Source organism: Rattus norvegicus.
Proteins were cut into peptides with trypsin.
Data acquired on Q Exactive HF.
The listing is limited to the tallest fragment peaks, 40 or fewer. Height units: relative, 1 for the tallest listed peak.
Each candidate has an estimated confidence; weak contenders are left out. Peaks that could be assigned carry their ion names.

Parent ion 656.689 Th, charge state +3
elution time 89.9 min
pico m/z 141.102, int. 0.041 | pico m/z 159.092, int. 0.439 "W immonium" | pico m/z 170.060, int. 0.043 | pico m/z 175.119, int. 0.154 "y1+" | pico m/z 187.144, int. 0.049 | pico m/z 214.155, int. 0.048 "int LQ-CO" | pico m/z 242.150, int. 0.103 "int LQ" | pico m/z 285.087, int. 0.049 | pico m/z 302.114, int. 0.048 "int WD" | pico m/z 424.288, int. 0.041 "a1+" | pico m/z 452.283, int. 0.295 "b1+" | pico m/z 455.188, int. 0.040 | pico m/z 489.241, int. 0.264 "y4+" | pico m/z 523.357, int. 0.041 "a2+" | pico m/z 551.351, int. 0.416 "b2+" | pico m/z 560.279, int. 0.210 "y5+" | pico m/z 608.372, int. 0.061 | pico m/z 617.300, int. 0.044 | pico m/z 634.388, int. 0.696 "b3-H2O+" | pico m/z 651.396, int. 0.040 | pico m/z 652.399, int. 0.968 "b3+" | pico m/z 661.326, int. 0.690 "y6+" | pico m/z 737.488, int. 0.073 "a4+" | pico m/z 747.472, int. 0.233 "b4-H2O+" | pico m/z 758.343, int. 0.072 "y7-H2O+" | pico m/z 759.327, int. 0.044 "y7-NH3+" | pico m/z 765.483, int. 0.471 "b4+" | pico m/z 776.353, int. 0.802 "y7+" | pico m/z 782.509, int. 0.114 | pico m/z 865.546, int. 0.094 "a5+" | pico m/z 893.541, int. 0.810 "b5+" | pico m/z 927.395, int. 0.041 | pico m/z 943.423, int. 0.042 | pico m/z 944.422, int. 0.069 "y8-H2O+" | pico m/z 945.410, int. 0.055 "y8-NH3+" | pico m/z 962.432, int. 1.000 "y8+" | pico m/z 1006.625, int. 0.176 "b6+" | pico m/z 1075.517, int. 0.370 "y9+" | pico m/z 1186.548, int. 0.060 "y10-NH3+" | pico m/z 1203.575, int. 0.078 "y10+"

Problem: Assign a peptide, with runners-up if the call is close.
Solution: [TMTpro]-FVTLQIWDTAGQER
Est. probability: 99%

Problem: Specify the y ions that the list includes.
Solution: y1, y4, y5, y6, y7, y8, y9 and y10.

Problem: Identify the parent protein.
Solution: small monomeric GTPase (Rab9b, D3ZP15), residues 55 to 68.

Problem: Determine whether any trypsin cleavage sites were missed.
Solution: None were missed.

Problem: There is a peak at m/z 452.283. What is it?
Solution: Assignment for m/z 452.283: b1+, i.e. the first residue (F), charge 1+.